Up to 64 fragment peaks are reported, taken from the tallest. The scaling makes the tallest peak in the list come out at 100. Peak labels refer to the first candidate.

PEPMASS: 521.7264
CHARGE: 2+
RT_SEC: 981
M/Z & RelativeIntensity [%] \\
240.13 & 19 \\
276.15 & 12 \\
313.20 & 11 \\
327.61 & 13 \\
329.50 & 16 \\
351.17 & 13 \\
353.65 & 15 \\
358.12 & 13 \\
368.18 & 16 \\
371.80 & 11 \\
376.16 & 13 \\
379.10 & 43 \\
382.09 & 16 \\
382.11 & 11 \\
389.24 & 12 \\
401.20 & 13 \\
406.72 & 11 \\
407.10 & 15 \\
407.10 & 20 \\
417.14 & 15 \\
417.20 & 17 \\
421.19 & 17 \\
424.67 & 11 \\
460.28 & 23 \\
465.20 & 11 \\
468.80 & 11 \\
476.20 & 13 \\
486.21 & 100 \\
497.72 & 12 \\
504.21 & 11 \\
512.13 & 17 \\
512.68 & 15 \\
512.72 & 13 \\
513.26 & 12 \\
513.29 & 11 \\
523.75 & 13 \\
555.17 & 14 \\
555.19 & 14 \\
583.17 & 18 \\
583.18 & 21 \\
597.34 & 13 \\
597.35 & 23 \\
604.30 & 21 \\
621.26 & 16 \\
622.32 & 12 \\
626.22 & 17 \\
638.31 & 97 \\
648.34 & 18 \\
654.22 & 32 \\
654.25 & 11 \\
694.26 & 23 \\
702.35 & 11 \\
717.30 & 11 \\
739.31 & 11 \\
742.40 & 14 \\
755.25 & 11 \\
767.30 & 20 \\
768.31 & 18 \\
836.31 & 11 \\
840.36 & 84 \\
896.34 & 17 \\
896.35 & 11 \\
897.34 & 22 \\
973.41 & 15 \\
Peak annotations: y2 +EK = 276.15, y3 +L = 389.24, y4 +A = 460.28, y5 +H = 597.34, y6 +Y[Phospho] = 840.36, y7^2+ +M = 486.21, b4 = 583.18, b5 +A = 654.22, b5^2+ = 327.61, b6 +L = 767.30, b7 +E = 896.34, a6 = 739.31, precursor-H2O^2+ = 512.72
Peptide matches:
1. AMY[Phospho]HALEK: 0.99
PTMs: phosphorylation on Y3 | Molecular formula: C43H68N11O15PS | Intensity explained: 31% | Protein: DNA (cytosine-5)-methyltransferase 3B (DNMT3B, Q9UBC3) | Protein positions: 301-308 | Species: Homo sapiens | Neutral mass: 1041.438 Da | Order taken from the database: none

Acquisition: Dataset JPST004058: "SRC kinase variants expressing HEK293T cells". Organism: Homo sapiens. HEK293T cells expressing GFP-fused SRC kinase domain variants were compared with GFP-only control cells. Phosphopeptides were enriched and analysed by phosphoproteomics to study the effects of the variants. Sample conditions: strain: HEK293T; material: cell lysate; extract: TiO2 phosphopeptide enrichment. The protein sample was treated with trypsin for digestion.